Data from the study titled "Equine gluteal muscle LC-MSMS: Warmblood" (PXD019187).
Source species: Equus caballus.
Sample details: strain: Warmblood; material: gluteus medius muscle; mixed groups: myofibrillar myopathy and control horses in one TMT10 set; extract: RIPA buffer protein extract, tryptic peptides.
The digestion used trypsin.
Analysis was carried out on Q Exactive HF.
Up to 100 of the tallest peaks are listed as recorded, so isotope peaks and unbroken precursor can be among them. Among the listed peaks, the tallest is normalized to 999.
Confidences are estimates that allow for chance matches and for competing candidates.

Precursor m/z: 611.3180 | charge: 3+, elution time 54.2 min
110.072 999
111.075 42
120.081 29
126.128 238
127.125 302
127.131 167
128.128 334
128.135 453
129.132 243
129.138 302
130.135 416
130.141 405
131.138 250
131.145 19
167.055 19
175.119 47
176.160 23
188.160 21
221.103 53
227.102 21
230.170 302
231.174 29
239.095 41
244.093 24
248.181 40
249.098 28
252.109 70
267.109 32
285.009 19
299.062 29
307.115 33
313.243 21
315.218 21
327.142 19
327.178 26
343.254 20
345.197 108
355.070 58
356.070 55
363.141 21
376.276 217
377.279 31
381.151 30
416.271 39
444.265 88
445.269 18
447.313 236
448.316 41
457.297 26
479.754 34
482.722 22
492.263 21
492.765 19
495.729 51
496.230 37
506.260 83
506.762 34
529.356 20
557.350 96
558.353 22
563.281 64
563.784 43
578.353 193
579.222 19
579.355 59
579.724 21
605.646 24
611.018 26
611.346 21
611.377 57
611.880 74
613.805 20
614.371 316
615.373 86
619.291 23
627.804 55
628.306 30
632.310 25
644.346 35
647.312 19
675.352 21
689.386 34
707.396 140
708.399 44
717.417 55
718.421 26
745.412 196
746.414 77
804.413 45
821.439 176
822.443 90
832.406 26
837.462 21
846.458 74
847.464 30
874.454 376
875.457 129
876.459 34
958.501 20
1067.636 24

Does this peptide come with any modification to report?
Yes, it has a TMT 6/10/11-plex tag on the N-terminus and a TMT 6/10/11-plex tag on K12.

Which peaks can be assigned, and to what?
immonium H	110.072
reporter ion	128.135
reporter ion	130.135
reporter ion	130.141
b6	874.454
reporter ion	128.128
b4	614.371
reporter ion	127.125
reporter ion	129.138
cleaved tag	230.170
reporter ion	131.138
reporter ion	129.132
reporter ion	126.128
y2	447.313
y1	376.276
b5	745.412
y3	578.353
y5	821.439
reporter ion	127.131
y4	707.396
b6+i	875.457
b1	345.197
b3	557.350
y5+i	822.443
b2	444.265
b4+i	615.373
b7^2	506.260
b5+i	746.414
a6	846.458
HN internal	252.109
b8^2	563.281
y3+i	579.355
a5	717.417
b9^2	627.804
y5-NH3	804.413
y4+i	708.399
b8^2+i	563.784
immonium H+i	111.075
y2+i	448.316
a2	416.271
b6+2i	876.459
y6^2	479.754
y4-H2O	689.386
b7^2+i	506.762
EH internal	267.109
y1+i	377.279
a6+i	847.464
b9^2+i	628.306
EHN internal	381.151
cleaved tag+i	231.174
EH-H2O internal	249.098
a5+i	718.421
NE internal	244.093
precursor-NH3^3	605.646
b9-NH3^2	619.291
b3+i	558.353
EHN-H2O internal	363.141
a3	529.356
y6	958.501
reporter ion	131.145
b2+i	445.269

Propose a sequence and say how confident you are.
- [TMT6plex]-DVLGMEHNEMAK[TMT6plex]	very high

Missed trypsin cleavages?
The peptide contains none.

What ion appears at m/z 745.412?
Ion: b5. m/z: 745.412. Corresponds to the first 5 residues (DVLGM), charge 1+.